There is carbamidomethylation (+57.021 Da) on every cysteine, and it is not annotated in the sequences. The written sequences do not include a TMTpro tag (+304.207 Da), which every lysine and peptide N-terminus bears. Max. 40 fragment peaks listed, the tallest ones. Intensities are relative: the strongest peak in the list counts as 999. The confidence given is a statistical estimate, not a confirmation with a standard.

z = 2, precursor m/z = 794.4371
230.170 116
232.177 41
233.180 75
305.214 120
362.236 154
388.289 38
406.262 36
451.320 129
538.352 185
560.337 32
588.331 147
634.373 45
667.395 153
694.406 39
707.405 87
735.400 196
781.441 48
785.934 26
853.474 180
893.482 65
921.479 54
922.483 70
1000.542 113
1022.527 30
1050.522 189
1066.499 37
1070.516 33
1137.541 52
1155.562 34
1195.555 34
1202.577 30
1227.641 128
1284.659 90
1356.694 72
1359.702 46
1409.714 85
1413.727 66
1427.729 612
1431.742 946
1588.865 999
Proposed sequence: GPEFWESK (99%)
PTMs: only the fixed ones | Calculated monoisotopic mass: 1586.8590 Da | Matched intensity: 33% | Cleavages seen: 6 of 7 | Protein match: WASH complex subunit 5 (Washc5, A0A8I6AFP0) | Protein positions: 63-70 | Protein's organism: Rattus norvegicus | Order taken from the database: P2-E3
Peak labels:
305.214: cleaved tag
362.236: b1
451.320: y1
538.352: y2
560.337: a3
588.331: b3
667.395: y3
707.405: a4
735.400: b4
853.474: y4
893.482: a5
921.479: b5
1000.542: y5
1022.527: a6
1050.522: b6

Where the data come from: Material from Rattus norvegicus was analysed. Conditions of this sample: material: hippocampus; time: aged (70 weeks old at start); tmt mix: ethanol gavage and water gavage rats; fraction: 3. Digested with trypsin. Tandem mass spectra were obtained on Q Exactive HF.